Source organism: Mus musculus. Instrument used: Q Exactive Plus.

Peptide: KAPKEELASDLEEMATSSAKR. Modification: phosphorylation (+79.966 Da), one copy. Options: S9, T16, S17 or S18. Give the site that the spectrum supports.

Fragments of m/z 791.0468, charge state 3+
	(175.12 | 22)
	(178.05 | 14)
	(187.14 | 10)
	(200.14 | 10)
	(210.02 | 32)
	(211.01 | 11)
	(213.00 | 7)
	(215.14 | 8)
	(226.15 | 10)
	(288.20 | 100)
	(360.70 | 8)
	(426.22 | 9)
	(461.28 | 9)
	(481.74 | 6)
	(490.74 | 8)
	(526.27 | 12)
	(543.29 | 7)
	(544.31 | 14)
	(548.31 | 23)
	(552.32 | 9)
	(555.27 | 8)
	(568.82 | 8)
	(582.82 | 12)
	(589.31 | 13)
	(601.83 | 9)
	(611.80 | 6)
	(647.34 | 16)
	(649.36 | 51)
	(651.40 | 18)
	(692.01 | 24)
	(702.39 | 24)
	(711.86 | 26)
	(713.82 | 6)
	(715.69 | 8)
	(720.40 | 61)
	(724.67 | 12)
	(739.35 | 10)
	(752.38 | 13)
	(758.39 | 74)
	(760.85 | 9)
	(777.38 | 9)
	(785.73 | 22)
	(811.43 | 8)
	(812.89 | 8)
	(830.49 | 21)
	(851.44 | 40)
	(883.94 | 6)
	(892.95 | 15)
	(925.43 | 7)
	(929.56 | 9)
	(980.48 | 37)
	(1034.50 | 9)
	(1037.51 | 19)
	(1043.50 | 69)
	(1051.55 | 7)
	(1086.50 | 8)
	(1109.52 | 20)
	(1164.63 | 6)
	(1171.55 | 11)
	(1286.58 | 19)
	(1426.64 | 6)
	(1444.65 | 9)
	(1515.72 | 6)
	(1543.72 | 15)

Fits S9, not T16: y6 at 649.36, y7 at 720.40 and y8 at 851.44. When tested against y6 at 649.36, y7 at 720.40 and y8 at 851.44, the placement at S9 holds and the placement at S17 does not. Looking at y6 at 649.36, y7 at 720.40 and y8 at 851.44, the match is with S9, not with S18. It sits on S9: KAPKEELAS(+79.97)DLEEMATSSAKR.

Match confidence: very strong, 99%
Ion assignments: precursor-H3PO4+++ 758.39, y7 720.40, y6 649.36, y8 851.44, y9 980.48, b13-H3PO4++ 711.86, y7-H2O 702.39, y5 548.31, y1 175.12, y10 1109.52, y19-H3PO4++ 1037.51, b12-H3PO4++ 647.34, b10-H3PO4++ 526.27, y19+++ 724.67, b11-H3PO4++ 582.82, internal-PK 226.15, b2 200.14, y14-H3PO4++ 739.35, b14-H3PO4++ 777.38, y4 461.28, b9 1034.50, b13++ 760.85, y8++ 426.22, y9++ 490.74, y19++ 1086.50, b15-H3PO4++ 812.89, y7++ 360.70, y10++ 555.27, y11++ 611.80, b11-H3PO4 1164.63, y9-H2O++ 481.74